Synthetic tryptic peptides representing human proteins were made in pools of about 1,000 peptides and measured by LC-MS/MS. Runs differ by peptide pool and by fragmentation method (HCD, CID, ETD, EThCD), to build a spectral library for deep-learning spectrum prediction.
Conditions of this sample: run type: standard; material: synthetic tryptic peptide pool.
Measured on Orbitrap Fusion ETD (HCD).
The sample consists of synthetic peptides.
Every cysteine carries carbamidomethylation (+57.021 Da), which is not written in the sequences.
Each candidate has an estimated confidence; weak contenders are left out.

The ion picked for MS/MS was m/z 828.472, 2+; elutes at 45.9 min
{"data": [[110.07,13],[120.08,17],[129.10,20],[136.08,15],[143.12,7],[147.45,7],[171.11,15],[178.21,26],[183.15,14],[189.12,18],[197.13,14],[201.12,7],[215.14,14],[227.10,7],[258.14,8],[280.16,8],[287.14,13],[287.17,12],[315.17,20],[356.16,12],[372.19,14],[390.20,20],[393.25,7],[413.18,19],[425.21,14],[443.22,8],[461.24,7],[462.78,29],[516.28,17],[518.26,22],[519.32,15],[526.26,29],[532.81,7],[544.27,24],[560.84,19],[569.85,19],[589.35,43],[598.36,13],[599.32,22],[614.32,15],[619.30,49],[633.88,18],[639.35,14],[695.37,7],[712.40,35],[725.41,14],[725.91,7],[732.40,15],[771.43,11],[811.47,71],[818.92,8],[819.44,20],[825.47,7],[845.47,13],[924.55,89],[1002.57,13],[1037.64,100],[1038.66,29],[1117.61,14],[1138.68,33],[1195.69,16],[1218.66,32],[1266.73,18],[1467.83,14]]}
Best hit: KNVAGEIVLITGAGSGLG (prob. 99%)
Mods: none | Formula: C72H126N20O24 | Explained intensity: 67% | Backbone bonds with an ion: 9 of 17 | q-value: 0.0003 | Termini: one end was not made by the enzyme | Order taken from the database: K1-E6, G14-G16, L17-G18
Explained peaks: [(1037.64, "b_10"), (924.55, "b_9"), (811.47, "b_8"), (619.30, "y_8"), (589.35, "b_12-H2O++"), (712.40, "b_7"), (1138.68, "b_11"), (462.78, "b_9++"), (1038.66, "b_10 iso1"), (599.32, "b_6"), (518.26, "y_7"), (390.20, "y_5"), (315.17, "y_4-H2O"), (569.85, "b_11++"), (560.84, "b_11-H2O++"), (189.12, "y_2"), (1266.73, "b_13"), (633.88, "b_13++"), (1195.69, "b_12"), (171.11, "y_2-H2O"), (519.32, "b_10++"), (732.40, "y_9"), (215.14, "int. IT"), (197.13, "int. IT-H2O"), (1467.83, "b_16"), (372.19, "y_5-H2O"), (725.41, "b_16-H2O++"), (598.36, "b_12++"), (845.47, "y_10"), (287.14, "int. TGAG"), (443.22, "y_6-H2O"), (258.14, "int. SGL"), (695.37, "b_7-NH3"), (461.24, "y_6"), (725.91, "b_16-NH3++")]